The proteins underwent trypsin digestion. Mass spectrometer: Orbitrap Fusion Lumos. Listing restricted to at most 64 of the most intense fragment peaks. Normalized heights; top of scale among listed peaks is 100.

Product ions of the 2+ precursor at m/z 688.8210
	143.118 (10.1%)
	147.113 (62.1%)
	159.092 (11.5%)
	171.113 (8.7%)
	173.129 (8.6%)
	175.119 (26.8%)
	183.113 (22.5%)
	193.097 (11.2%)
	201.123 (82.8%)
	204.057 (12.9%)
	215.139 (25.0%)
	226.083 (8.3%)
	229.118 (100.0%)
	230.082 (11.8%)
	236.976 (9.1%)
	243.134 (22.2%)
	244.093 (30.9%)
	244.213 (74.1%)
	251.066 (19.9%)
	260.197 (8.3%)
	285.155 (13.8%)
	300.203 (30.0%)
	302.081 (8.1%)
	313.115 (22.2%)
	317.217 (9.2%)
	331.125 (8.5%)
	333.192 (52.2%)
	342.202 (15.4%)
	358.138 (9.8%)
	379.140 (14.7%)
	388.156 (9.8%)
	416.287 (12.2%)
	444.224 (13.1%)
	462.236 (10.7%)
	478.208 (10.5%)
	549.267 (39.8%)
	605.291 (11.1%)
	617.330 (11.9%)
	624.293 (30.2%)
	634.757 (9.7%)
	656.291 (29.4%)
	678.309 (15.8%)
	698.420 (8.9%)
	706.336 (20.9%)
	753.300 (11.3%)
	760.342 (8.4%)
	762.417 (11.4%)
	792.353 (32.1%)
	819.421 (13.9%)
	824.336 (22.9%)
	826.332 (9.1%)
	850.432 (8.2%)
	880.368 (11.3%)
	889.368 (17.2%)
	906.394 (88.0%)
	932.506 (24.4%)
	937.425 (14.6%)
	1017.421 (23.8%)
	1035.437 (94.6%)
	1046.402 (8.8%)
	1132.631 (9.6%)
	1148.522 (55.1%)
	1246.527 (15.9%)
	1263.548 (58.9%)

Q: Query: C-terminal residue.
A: Lysine, K.

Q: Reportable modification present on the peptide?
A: No, none.

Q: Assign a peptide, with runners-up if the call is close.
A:
* IDIENNESEWK | 99%

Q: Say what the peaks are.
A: y(1) = 147.113, immonium W = 159.092, a(2) = 201.123, int(IE-CO) = 215.139, int(EN-H2O) = 226.083, b(2) = 229.118, int(IE) = 243.134, int(EN) = 244.093, int(NES-H2O) = 313.115, int(NES) = 331.125, y(2) = 333.192, b(3) = 342.202, int(ENN) = 358.138, y(3)-H2O = 444.224, y(3) = 462.236, y(4) = 549.267, y(5) = 678.309, y(6) = 792.353, y(7)-NH3 = 889.368, y(7) = 906.394, y(8)-H2O = 1017.421, y(8) = 1035.437, y(9) = 1148.522, y(10)-NH3 = 1246.527, y(10) = 1263.548

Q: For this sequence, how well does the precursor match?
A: m/z (calc) = 688.8201; error = +1.4 ppm.